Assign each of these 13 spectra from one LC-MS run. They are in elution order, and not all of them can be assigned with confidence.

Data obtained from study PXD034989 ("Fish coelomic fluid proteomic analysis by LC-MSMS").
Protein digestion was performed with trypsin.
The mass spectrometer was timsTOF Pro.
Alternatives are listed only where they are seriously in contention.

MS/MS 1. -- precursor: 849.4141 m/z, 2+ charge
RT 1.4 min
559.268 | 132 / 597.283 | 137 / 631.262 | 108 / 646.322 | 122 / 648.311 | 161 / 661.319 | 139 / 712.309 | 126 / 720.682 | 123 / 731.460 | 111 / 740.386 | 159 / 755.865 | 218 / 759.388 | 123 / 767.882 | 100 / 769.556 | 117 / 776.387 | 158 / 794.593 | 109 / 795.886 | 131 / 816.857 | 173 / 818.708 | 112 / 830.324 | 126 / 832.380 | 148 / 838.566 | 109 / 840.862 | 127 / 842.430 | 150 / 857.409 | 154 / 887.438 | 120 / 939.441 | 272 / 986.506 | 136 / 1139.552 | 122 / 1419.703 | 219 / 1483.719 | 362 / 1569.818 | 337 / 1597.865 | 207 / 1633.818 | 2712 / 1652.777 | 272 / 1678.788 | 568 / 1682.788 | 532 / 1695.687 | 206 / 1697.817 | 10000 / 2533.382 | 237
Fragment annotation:
559.268,b5
597.283,y4
648.311,y5-CH4SO
712.309,y5
759.388,b7
887.438,b8
939.441,y7
986.506,b9
1139.552,y9
1483.719,y12
1697.817,precursor
Assignment: VDKDTTVQVDM[Oxidation]M[Oxidation]KR - 90%

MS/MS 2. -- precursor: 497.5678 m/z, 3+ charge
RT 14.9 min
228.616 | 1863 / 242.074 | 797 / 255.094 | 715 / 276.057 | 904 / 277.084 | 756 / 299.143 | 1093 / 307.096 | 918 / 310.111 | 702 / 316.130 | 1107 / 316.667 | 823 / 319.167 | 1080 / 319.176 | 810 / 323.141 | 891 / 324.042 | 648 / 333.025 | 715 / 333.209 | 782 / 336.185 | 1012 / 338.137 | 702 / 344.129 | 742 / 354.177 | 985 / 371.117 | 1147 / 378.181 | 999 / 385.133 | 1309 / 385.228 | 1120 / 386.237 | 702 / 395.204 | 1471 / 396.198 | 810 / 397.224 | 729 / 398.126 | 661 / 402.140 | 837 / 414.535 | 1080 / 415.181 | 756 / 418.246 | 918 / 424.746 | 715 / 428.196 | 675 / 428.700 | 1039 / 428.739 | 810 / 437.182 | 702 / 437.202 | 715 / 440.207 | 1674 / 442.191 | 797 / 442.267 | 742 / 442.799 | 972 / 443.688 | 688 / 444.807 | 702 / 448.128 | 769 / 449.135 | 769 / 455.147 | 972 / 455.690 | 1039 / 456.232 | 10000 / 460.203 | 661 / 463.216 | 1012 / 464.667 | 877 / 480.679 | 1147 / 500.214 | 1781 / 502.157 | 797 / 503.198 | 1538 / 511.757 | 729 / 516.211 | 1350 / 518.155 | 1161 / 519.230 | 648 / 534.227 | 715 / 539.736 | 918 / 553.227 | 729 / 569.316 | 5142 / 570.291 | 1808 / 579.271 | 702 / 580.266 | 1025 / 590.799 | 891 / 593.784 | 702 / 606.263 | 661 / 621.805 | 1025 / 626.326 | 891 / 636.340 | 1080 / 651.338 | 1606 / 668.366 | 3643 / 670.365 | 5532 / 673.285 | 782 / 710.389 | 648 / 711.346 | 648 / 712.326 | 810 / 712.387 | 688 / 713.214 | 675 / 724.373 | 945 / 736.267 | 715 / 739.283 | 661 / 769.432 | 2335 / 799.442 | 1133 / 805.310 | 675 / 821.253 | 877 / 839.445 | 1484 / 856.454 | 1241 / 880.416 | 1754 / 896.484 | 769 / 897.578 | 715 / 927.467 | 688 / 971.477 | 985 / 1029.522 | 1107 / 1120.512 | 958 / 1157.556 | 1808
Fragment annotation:
228.616,y4(2+)
316.130,b3-H2O
319.176,y3
395.204,internal-LHSG
428.739,y8(2+)
449.135,internal-M[Oxidation]EGD
456.232,y4
569.316,y5
579.271,y11(2+)
670.365,y6
769.432,y7
839.445,y8-NH3
856.454,y8
971.477,y9
1157.556,y11
Assignment: SVM[Oxidation]EGDSVTLHSGR - 99%

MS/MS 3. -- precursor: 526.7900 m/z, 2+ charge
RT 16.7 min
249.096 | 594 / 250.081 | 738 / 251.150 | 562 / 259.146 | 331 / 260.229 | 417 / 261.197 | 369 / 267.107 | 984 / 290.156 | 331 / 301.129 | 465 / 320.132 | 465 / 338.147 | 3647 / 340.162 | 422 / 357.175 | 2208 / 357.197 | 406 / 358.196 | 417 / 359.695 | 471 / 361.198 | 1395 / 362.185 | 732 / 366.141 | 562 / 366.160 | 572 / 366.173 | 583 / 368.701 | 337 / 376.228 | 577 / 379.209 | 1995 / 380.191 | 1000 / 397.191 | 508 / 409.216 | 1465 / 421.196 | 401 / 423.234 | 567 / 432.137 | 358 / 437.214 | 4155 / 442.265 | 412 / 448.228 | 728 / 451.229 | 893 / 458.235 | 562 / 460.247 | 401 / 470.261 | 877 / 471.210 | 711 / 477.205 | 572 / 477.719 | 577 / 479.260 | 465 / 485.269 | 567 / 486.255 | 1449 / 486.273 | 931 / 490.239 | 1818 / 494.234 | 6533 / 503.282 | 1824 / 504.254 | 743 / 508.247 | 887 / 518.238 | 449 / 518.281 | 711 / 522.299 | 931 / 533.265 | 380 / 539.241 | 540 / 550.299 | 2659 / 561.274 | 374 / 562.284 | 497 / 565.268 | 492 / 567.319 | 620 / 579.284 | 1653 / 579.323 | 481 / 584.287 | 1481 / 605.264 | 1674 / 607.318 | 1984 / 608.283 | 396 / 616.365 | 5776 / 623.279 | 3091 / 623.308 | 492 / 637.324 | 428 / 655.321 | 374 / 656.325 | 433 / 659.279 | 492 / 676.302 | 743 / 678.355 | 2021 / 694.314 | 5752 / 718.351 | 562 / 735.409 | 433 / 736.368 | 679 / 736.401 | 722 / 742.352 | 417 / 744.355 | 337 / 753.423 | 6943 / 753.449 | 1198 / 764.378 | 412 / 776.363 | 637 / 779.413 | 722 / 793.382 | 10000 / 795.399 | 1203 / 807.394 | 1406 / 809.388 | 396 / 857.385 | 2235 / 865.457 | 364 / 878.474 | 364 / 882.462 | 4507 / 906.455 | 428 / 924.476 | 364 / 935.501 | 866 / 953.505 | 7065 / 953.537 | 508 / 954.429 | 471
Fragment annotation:
249.096,internal-EH-H2O
251.150,internal-HL
267.107,internal-EH
320.132,internal-AEH-H2O
338.147,internal-AEH
357.175,internal-LQD
358.196,y3-NH3
368.701,y6-NH3(2+)
379.209,internal-HLQ
380.191,internal-EHL
397.191,b7(2+)
409.216,a4
437.214,b4
451.229,internal-AEHL
470.261,internal-LQDL
485.269,y4-H2O
486.255,y4-NH3
494.234,internal-HLQD
503.282,y4
508.247,internal-EHLQ
518.281,precursor-NH3(2+)
522.299,a5
550.299,b5
616.365,y5
678.355,b6
735.409,y6-H2O
736.401,y6-NH3
753.423,y6
776.363,b7-NH3
793.382,b7
878.474,a8
882.462,y7
906.455,b8
935.501,y8-H2O
953.505,y8
Assignment: VAEHLQDLK - 99%

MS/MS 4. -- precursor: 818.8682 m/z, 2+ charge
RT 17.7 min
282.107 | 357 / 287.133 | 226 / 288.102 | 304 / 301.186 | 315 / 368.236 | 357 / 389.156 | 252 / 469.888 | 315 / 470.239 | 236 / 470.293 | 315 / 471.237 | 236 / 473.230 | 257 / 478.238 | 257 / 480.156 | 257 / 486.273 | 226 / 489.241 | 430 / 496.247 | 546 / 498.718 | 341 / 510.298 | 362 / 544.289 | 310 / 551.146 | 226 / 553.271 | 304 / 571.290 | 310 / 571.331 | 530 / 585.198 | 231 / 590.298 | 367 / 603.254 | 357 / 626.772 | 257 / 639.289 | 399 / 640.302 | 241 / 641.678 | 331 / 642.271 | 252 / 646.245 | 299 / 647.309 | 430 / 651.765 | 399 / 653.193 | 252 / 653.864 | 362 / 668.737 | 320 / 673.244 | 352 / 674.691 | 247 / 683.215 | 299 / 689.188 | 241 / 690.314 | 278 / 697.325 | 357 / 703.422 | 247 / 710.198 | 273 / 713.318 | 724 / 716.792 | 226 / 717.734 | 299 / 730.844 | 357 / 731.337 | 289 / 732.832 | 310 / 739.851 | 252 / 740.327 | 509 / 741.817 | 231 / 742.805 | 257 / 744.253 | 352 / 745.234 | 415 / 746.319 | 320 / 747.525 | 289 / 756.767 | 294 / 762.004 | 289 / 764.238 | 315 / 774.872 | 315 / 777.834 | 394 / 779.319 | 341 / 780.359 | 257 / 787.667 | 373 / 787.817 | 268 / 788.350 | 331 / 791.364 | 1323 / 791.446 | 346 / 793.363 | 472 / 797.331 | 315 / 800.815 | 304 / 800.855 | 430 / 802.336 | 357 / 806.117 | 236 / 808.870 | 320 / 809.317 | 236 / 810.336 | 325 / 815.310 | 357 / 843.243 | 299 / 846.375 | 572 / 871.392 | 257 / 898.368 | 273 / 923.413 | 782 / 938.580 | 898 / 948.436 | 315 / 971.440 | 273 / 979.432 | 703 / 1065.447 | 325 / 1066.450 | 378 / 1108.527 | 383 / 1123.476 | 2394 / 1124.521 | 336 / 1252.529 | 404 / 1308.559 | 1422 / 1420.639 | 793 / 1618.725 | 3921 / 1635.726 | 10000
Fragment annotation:
287.133,y2-NH3
471.237,y4-H2O
489.241,y4
496.247,b6-H2O
553.271,b7-H2O
571.290,b7
590.298,y5
640.302,b8-H2O
647.309,y6
697.325,b9-H2O
730.844,y16-H2O(2+)
731.337,y16-NH3(2+)
739.851,y16(2+)
791.364,y8
846.375,b10
979.432,y10
1066.450,y11
1123.476,y12
1308.559,y14
Assignment: GTGLGQGSGMGSGTGQER - 99%

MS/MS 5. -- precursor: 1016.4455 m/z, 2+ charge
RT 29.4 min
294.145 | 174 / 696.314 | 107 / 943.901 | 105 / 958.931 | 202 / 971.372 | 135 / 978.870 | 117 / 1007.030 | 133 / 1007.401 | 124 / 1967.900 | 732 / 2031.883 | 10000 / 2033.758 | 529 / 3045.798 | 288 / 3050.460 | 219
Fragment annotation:
294.145,y2
958.931,y15(2+)
2031.883,precursor
Assignment: DQHVSRPNYYFSEDM[Oxidation]K - 60%

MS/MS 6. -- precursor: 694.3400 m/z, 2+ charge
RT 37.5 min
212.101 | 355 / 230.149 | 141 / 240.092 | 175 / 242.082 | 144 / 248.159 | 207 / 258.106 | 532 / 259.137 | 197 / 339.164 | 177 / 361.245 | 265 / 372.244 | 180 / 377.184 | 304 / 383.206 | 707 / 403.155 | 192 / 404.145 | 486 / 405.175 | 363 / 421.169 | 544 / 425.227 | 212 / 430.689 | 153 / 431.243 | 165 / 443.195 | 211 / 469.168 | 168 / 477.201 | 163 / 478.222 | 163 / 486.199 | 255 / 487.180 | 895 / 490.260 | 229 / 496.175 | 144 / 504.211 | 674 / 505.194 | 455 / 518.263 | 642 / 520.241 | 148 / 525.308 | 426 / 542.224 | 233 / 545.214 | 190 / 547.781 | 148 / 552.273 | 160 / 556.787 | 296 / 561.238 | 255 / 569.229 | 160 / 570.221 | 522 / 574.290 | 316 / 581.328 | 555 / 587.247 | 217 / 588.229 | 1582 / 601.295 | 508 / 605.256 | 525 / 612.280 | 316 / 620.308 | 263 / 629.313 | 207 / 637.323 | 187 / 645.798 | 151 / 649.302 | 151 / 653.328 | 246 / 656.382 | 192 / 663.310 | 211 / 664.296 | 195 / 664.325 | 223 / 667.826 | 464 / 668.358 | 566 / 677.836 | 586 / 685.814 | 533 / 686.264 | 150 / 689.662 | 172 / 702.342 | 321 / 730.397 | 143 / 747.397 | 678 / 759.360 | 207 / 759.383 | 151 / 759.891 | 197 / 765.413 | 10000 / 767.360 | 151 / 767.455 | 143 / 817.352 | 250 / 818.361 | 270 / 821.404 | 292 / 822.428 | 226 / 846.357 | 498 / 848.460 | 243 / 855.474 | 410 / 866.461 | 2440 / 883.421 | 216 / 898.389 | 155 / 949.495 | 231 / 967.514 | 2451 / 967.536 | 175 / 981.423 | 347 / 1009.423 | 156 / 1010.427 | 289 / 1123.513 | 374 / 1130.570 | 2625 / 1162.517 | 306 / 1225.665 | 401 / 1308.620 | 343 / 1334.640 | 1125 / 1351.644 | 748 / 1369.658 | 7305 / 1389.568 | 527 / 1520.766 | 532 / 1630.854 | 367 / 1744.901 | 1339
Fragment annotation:
230.149,y2-H2O
248.159,y2
258.106,b2
361.245,y3
383.206,y7(2+)
403.155,b3-H2O
404.145,b3-NH3
405.175,internal-PSGY
421.169,b3
425.227,y8-NH3(2+)
504.211,b4-H2O
505.194,b4-NH3
518.263,internal-PSGYL
556.787,y10-H2O(2+)
581.328,y5
605.256,b5-H2O
668.358,y6
747.397,y7-H2O
765.413,y7
846.357,b8-H2O
848.460,y8-H2O
866.461,y8
949.495,y9-H2O
967.514,y9
1009.423,b9-H2O
1130.570,y10
Assignment: QEYTTPSGYLTK - 99%

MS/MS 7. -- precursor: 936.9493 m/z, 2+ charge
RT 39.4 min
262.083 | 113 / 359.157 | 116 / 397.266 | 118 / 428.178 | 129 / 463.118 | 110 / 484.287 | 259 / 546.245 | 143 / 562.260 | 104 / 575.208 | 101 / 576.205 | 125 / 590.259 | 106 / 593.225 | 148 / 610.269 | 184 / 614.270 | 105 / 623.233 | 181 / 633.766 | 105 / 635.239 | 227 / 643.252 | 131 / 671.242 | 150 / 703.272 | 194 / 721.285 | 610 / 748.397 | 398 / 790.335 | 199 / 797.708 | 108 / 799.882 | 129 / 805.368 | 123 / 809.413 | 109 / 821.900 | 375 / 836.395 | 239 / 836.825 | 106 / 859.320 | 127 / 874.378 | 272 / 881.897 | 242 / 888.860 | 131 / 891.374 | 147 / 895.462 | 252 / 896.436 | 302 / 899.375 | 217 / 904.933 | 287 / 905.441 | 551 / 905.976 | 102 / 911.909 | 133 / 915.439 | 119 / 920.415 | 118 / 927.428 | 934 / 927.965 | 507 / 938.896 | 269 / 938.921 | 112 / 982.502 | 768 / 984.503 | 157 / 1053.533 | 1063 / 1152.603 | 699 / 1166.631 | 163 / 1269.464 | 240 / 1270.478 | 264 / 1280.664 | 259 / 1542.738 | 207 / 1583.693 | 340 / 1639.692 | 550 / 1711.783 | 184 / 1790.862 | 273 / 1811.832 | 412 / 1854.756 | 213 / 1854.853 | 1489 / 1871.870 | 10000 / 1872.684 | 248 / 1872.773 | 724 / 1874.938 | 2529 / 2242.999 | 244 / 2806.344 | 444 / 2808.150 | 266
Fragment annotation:
428.178,b4-H2O
484.287,y4
575.208,b5-H2O
576.205,b5-NH3
593.225,b5
703.272,b6-H2O
721.285,b6
748.397,y6
821.900,y14(2+)
891.374,b8
895.462,y7
982.502,y8
1053.533,y9
1152.603,y10
1280.664,y11
Assignment: TETNM[Oxidation]QVASFTYSHIK - 99%

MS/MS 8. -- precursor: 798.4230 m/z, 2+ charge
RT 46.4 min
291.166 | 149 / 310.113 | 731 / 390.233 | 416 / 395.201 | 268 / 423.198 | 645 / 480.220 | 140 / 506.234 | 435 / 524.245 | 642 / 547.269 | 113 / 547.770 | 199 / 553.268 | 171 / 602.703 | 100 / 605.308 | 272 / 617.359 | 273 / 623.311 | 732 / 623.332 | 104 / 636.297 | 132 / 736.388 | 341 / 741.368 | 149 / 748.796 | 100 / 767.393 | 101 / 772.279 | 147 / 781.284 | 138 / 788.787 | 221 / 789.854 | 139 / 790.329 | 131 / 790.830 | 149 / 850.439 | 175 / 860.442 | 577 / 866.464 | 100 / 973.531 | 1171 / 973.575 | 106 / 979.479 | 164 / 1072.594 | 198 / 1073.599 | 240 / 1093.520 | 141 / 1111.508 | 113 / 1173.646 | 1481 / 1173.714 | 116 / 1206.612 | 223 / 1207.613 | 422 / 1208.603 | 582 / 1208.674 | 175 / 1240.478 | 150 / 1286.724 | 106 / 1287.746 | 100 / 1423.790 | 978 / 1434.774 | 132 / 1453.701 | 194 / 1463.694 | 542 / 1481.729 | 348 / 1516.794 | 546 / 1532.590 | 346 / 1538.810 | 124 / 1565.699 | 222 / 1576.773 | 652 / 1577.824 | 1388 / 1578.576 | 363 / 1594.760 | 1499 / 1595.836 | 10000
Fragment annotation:
291.166,y3
310.113,b3
390.233,y4
395.201,a4
423.198,b4
506.234,b5-H2O
524.245,b5
547.269,b10(2+)
605.308,b6-H2O
617.359,y6
623.311,b6
736.388,b7
850.439,b8
860.442,y8
973.531,y9
979.479,b9
1072.594,y10
1073.599,y10+i
1093.520,b10
1173.646,y11
1206.612,b11
1286.724,y12
1423.790,y13
1538.810,y14
1595.836,precursor
Assignment: GDHITVLNENIVSGK - 99%

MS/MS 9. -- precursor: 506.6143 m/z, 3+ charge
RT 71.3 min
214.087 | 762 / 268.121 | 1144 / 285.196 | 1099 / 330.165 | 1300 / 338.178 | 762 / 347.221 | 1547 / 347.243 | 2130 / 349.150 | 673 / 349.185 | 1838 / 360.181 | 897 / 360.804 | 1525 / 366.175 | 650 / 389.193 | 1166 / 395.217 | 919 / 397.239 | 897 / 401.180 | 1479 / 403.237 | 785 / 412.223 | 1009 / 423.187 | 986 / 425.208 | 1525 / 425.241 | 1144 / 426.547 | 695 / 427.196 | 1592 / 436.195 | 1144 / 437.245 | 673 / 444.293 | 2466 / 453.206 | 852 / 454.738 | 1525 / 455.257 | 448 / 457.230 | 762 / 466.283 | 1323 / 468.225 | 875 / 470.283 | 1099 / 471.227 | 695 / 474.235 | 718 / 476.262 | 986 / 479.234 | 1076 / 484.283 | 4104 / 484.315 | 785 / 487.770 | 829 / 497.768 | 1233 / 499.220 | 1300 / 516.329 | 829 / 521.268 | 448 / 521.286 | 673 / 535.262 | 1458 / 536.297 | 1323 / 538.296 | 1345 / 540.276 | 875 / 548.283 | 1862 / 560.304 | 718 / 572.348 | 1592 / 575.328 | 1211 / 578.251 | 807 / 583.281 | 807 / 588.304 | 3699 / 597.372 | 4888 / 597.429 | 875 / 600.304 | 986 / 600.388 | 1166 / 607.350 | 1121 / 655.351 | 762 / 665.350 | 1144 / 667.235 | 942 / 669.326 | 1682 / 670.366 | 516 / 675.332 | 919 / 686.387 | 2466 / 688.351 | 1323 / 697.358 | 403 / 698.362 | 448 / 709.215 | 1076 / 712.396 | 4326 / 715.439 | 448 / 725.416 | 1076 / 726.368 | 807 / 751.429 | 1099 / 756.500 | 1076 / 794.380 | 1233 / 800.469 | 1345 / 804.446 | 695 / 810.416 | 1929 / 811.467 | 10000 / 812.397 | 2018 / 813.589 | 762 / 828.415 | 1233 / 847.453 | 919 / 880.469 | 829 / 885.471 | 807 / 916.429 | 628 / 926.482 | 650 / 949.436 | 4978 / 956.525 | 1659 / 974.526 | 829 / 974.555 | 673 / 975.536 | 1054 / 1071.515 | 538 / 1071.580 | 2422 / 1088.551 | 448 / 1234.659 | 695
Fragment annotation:
366.175,internal-DLH
397.239,y7-H2O(2+)
412.223,y10(3+)
453.206,internal-DLHS
466.283,y4-H2O
484.283,y4
487.770,y8(2+)
536.297,y9(2+)
588.304,internal-PYVDL
597.372,y5
712.396,y6
811.467,y7
956.525,y8-H2O
974.526,y8
1071.580,y9
1234.659,y10
Assignment: IGLYPYVDLHSLK - 99%

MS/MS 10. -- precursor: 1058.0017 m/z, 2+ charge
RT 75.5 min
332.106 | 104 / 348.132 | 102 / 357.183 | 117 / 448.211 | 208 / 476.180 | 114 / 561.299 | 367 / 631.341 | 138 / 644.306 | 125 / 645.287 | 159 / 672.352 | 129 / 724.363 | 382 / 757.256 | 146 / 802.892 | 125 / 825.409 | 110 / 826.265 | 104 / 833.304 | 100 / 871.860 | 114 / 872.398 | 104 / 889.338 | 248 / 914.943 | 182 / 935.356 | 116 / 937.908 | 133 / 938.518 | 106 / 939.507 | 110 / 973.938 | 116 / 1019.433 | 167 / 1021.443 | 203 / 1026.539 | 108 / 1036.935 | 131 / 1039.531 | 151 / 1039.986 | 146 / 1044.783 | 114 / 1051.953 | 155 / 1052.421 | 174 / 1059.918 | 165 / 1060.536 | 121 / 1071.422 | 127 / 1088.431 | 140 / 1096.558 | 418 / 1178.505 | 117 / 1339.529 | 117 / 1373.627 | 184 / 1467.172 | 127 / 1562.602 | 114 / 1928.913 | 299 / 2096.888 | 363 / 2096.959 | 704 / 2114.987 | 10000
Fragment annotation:
448.211,y4
561.299,y5
724.363,y6
825.409,y7
889.338,b8-NH3
1019.433,b9
1039.531,y9
1096.558,y10
1373.627,b13-H2O
1928.913,y17
2114.987,precursor
Assignment: EGTQVEM[Oxidation]DLGTLTYLSEGR - 90%

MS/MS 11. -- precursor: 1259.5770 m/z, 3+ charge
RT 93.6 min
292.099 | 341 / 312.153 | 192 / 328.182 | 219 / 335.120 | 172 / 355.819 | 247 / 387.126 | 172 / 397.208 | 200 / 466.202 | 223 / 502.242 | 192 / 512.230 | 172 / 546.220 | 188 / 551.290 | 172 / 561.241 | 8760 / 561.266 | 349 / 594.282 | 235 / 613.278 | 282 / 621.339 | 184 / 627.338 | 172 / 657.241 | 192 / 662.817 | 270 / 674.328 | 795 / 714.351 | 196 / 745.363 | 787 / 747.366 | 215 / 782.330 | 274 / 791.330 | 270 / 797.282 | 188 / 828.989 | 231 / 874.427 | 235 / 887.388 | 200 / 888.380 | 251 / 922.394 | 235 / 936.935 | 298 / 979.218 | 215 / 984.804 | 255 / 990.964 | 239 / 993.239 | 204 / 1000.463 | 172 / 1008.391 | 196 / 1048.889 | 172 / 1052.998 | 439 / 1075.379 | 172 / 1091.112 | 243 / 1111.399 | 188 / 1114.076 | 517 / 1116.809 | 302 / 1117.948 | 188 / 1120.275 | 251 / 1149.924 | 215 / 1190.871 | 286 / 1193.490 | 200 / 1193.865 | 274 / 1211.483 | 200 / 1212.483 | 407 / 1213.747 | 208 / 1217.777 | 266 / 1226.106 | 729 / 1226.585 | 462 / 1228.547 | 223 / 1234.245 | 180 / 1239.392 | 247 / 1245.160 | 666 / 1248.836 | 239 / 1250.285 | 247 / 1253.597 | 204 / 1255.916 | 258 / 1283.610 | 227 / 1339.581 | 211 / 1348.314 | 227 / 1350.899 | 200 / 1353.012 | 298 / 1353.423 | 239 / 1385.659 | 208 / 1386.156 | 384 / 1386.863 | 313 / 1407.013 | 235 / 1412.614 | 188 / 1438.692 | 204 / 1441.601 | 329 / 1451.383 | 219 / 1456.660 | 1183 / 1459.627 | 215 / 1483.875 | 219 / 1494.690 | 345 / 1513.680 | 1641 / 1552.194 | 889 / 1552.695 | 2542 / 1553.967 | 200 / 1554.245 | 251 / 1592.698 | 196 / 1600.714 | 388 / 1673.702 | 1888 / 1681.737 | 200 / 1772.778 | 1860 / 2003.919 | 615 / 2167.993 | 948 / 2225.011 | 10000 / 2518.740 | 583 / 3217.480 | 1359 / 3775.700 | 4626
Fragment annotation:
512.230,b5-H2O
561.241,y4
594.282,y9(2+)
613.278,b6-H2O
674.328,y5
745.363,y6
791.330,b7
1000.463,y17(2+)
1211.483,b11
1226.106,y22(2+)
1283.610,y23(2+)
1385.659,y25(2+)
1386.156,y25(2+)+i
1456.660,y12
1513.680,y13
1552.695,b14
1673.702,y14
1772.778,y15
2167.993,y19
2225.011,y20
Assignment: DSVDITC[Carbamidomethyl]SEGFDLIGPAQVVC[Carbamidomethyl]GPDGQWQALPEC[Carbamidomethyl]R - 90%

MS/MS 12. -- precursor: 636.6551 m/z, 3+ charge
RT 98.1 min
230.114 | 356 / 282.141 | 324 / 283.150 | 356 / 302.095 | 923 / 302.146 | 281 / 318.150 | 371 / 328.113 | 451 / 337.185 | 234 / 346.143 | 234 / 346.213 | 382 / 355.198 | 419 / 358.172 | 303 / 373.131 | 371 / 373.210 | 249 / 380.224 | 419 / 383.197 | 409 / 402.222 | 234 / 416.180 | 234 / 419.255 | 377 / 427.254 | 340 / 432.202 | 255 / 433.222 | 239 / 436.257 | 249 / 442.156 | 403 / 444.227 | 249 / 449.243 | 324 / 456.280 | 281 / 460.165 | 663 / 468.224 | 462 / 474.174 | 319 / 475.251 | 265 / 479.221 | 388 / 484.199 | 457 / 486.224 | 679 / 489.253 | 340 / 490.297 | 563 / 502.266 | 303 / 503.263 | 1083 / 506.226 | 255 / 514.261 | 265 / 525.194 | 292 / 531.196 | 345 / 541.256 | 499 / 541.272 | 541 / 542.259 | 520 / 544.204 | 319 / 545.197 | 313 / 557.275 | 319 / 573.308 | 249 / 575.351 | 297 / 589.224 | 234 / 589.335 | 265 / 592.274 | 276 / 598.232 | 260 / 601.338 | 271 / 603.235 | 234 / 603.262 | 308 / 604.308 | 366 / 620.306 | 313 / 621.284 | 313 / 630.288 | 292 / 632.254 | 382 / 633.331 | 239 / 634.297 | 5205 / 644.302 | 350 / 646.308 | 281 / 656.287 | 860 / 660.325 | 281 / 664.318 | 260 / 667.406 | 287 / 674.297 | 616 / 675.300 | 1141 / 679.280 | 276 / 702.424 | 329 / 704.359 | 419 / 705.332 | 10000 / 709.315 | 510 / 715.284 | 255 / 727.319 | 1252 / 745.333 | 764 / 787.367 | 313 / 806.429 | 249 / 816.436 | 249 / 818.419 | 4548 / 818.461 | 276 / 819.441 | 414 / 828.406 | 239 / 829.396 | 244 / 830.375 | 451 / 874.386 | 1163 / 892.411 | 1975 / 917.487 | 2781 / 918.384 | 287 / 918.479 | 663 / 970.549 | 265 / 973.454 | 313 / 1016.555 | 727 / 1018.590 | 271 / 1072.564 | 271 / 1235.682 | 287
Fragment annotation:
302.095,b3
346.213,internal-FVV
358.172,y3-NH3
373.131,b4
373.210,internal-ASLT
442.156,b5-H2O
444.227,internal-IAMQ
460.165,b5
486.224,y4-NH3
503.263,y4
573.308,y10-H2O(2+)
634.297,y5
656.287,b7-H2O
674.297,b7
705.332,y6
727.319,b8-H2O
745.333,b8
818.419,y7
874.386,b9-H2O
892.411,b9
917.487,y8
973.454,b10-H2O
1016.555,y9
Assignment: DADASLTAFVVIAMQEAR - 99%

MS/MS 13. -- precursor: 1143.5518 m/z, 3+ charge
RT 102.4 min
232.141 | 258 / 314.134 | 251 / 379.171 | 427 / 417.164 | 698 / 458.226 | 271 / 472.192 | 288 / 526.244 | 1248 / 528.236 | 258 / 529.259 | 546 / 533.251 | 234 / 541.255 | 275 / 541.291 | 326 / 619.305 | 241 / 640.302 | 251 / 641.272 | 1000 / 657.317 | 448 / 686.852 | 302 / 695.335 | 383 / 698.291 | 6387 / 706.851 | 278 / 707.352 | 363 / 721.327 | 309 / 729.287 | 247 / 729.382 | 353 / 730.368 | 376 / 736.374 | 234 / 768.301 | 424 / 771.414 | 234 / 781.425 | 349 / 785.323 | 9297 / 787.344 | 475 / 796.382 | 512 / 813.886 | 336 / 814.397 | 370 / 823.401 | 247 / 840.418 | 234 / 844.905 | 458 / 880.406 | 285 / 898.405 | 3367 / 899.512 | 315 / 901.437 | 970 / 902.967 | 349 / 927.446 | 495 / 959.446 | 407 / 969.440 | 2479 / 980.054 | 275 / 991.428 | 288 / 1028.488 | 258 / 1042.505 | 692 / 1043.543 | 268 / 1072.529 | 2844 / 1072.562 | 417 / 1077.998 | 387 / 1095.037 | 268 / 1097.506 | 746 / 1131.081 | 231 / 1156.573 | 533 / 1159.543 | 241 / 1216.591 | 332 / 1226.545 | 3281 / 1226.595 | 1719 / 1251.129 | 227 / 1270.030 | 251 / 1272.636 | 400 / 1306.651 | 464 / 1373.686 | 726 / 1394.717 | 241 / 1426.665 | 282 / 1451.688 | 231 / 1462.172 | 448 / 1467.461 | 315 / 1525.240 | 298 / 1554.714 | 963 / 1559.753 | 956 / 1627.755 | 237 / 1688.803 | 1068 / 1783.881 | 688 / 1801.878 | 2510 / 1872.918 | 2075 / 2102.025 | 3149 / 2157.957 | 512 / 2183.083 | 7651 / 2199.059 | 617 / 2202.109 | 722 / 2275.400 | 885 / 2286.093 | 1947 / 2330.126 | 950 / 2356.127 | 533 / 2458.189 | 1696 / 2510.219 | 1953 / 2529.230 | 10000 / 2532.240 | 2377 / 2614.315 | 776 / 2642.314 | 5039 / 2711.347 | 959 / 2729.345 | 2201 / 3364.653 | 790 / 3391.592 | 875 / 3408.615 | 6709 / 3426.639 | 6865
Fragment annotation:
232.141,y2
379.171,y3
526.244,y4
640.302,y12-H2O(2+)
695.335,b7
796.382,b8
814.397,y15(2+)
959.446,b9
1028.488,y19(2+)
1072.529,b10
1159.543,b11
1226.595,y23-H2O(2+)
1272.636,b12
1373.686,b13
1451.688,y27-NH3(2+)
1559.753,b15
1627.755,y15
1688.803,b16
1783.881,b17-H2O
1801.878,b17
Assignment: VPDTPANTYISITGEEITQTVEQAISGSFM[Oxidation]GR - 85%